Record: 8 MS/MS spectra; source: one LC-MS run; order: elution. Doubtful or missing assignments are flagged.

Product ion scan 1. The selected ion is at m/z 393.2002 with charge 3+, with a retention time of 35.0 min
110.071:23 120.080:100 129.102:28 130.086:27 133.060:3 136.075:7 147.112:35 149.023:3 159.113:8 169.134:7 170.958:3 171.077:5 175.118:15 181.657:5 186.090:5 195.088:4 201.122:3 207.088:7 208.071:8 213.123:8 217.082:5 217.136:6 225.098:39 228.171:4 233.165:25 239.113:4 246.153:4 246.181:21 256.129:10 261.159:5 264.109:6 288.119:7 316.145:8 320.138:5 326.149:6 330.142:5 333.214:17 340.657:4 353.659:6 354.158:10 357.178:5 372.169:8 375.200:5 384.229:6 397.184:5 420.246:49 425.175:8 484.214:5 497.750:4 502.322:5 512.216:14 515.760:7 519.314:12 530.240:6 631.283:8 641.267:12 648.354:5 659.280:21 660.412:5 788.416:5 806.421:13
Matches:
1. FSHTGEVSSVK, 99%
Theoretical neutral mass: 1176.5775 Da
Precursor error: +1.1 ppm
Backbone bonds with an ion: 8 of 10
Fragment assignments: 110.071 [immonium H], 120.080 [immonium F], 129.102 [y1-H2O], 130.086 [y1-NH3], 147.112 [y1], 207.088 [int. SH-H2O], 225.098 [int. SH], 228.171 [y2-H2O], 239.113 [int. HT], 246.181 [y2], 288.119 [int. TGE], 326.149 [int. SHT], 330.142 [b6²⁺], 333.214 [y3], 354.158 [b3-H2O], 372.169 [b3], 420.246 [y4], 425.175 [int. HTGE], 512.216 [b5-H2O], 515.760 [y10²⁺], 519.314 [y5], 530.240 [b5], 631.283 [a6], 641.267 [b6-H2O], 648.354 [y6], 659.280 [b6], 788.416 [y8-H2O], 806.421 [y8]

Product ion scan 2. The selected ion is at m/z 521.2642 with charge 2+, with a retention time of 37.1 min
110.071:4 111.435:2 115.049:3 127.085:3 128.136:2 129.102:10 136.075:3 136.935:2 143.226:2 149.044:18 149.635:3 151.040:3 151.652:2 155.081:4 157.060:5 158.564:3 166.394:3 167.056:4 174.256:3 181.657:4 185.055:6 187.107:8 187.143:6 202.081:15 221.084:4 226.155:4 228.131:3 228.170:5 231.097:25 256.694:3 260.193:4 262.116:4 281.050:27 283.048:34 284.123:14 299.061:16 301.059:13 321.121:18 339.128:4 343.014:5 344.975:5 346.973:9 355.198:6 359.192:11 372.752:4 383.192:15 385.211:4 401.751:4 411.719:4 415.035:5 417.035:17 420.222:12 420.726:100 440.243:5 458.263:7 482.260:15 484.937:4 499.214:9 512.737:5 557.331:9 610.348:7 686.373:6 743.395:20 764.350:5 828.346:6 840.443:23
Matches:
1. SNPGEVVKPD, 99%
Theoretical neutral mass: 1040.5138 Da
Precursor error: +0.0 ppm
Backbone bonds with an ion: 7 of 9
Fragment assignments: 185.055 [b2-NH3], 202.081 [b2], 231.097 [y2], 284.123 [int. PGE], 339.128 [b4-NH3], 359.192 [y3], 383.192 [int. PGEV], 385.211 [int. GEVV], 411.719 [y8-H2O²⁺], 420.726 [y8²⁺], 440.243 [y4-H2O], 458.263 [y4], 482.260 [int. PGEVV], 557.331 [y5], 686.373 [y6], 743.395 [y7], 840.443 [y8]

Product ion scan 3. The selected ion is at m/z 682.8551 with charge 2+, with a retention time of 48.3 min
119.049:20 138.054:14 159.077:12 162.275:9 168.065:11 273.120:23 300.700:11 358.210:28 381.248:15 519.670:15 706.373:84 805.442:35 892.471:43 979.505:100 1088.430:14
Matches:
1. TGGGLSSVGGGSSTIK, 90%
Theoretical neutral mass: 1363.6943 Da
Precursor error: +1.0 ppm
Backbone bonds with an ion: 6 of 15
From protein: Keratin, type II cytoskeletal 6B (KRT6B, P04259)
Fragment assignments: 159.077 [b2], 273.120 [b4], 706.373 [y8], 805.442 [y9], 892.471 [y10], 979.505 [y11]

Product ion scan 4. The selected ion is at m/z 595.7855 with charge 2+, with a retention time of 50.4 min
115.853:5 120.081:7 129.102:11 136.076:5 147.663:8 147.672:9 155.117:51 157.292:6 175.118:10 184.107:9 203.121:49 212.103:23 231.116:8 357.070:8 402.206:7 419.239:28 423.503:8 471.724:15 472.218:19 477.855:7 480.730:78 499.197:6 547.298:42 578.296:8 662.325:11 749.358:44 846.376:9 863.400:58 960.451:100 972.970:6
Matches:
1. VMPNSDQPFR, 99%
Theoretical neutral mass: 1189.5550 Da
Precursor error: +1.2 ppm
Backbone bonds with an ion: 7 of 9
Fragment assignments: 120.081 [immonium F], 175.118 [y1], 184.107 [int. PN-CO], 203.121 [a2], 212.103 [int. PN], 231.116 [b2], 419.239 [y3], 471.724 [y8-H2O²⁺], 472.218 [y8-NH3²⁺], 480.730 [y8²⁺], 547.298 [y4], 662.325 [y5], 749.358 [y6], 846.376 [y7-NH3], 863.400 [y7], 960.451 [y8]

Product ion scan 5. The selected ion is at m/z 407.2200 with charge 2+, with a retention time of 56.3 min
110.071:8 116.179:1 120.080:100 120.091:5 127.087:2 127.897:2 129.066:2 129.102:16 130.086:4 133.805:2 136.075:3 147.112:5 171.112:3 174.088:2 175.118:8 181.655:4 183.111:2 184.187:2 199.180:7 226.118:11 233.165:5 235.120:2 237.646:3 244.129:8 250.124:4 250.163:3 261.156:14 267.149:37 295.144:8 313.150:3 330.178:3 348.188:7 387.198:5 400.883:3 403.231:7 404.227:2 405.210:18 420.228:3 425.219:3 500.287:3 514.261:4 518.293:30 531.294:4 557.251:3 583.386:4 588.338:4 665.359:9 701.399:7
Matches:
1. FFLGSNK isolated at M+1, 99%
Theoretical neutral mass: 811.4228 Da
Backbone bonds with an ion: 6 of 6
Fragment assignments: 120.080 [immonium F], 129.102 [y1-H2O], 130.086 [y1-NH3], 147.112 [y1], 171.112 [int. LG], 244.129 [y2-NH3], 261.156 [y2], 267.149 [a2], 295.144 [b2], 330.178 [y3-H2O], 348.188 [y3], 387.198 [y4-H2O], 405.210 [y4], 500.287 [y5-H2O], 518.293 [y5], 665.359 [y6]

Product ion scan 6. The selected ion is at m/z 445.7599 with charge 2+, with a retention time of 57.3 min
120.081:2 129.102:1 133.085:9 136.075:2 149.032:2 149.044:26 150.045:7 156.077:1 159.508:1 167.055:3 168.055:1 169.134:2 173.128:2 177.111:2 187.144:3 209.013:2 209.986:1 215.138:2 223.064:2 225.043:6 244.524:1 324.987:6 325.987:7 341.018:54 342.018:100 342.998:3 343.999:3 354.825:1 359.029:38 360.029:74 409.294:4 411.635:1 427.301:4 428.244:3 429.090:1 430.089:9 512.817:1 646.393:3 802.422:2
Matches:
1. KDLAVTSR isolated at M+1, 40%
2. something else, 60%
Fragment assignments: 428.244 [b4], 646.393 [y6]

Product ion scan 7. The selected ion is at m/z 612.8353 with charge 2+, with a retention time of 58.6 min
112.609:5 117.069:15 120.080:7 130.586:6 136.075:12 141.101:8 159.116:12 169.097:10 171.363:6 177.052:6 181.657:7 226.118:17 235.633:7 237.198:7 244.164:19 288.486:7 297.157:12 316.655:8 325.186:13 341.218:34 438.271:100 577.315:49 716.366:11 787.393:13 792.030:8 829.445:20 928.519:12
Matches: unassigned

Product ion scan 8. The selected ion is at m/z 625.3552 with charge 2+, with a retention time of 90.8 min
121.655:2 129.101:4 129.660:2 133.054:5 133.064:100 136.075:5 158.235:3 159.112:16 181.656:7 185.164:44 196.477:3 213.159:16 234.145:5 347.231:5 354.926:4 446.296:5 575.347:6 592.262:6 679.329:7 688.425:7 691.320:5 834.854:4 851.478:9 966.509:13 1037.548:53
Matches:
1. LVADYIEVISK, 99%
Theoretical neutral mass: 1248.6966 Da
Precursor error: -0.6 ppm
Backbone bonds with an ion: 8 of 10
Fragment assignments: 129.101 [y1-H2O], 136.075 [immonium Y], 185.164 [a2], 213.159 [b2], 234.145 [y2], 347.231 [y3], 446.296 [y4], 575.347 [y5], 688.425 [y6], 851.478 [y7], 966.509 [y8], 1037.548 [y9]

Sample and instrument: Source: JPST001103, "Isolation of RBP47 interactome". Species of origin: Arabidopsis thaliana. Conditions of this sample: material: leaf; extract: anti-GFP immunoprecipitate, on-bead tryptic digest. For digestion, trypsin was used. Run on LTQ Orbitrap.